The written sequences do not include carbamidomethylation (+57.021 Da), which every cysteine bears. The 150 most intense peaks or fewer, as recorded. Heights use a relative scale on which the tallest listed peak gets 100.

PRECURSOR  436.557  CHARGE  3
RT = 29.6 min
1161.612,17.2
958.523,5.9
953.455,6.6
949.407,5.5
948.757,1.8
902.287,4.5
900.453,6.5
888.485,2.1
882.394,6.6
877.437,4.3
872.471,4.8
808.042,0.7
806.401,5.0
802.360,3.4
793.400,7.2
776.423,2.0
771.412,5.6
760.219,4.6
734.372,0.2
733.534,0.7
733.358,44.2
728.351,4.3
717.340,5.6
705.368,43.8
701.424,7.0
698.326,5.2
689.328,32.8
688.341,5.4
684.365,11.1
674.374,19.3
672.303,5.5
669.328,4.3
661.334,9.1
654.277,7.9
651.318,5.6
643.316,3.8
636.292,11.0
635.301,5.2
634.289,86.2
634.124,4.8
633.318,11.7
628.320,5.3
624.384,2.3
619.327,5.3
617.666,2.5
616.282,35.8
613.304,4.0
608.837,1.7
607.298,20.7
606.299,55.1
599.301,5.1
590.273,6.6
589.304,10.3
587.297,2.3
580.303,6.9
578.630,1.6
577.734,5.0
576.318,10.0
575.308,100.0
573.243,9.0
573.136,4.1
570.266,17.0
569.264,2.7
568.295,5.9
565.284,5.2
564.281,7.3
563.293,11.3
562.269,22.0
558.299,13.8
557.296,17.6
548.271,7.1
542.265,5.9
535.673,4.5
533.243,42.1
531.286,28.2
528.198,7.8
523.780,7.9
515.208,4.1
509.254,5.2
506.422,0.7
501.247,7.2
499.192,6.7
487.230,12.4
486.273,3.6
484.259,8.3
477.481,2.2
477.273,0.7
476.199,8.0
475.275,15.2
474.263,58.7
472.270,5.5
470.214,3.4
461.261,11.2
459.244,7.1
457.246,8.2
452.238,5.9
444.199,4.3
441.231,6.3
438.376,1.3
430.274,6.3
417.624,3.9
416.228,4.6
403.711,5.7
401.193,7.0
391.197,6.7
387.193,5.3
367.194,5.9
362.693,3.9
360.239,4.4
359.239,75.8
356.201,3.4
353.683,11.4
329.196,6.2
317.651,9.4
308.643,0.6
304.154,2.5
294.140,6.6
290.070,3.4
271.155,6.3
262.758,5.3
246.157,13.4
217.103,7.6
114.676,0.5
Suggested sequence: FNRDTVTDIAR
Match confidence: 0.99
Elemental formula: C55H90N18O19
Measured neutral mass: 1306.649 Da
Matched peaks: 246.157 [y_2]; 359.239 [y_3]; 474.263 [y_4]; 575.308 [y_5]; 674.374 [y_6]; 523.780 [y_9++]; 533.243 [b_4]; 634.289 [b_5]; 317.651 [b_5++]; 733.358 [b_6]; 457.246 [y_4-NH3]; 557.296 [y_5-H2O]; 401.193 [b_3-NH3]; 616.282 [b_5-H2O]; 308.643 [b_5-H2O++]; 606.299 [a_5]; 705.368 [a_6]; 360.239 [y_3 isotope]; 607.298 [a_5 isotope]

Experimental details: Proteolytic enzyme: trypsin. These spectra were measured on timsTOF Pro.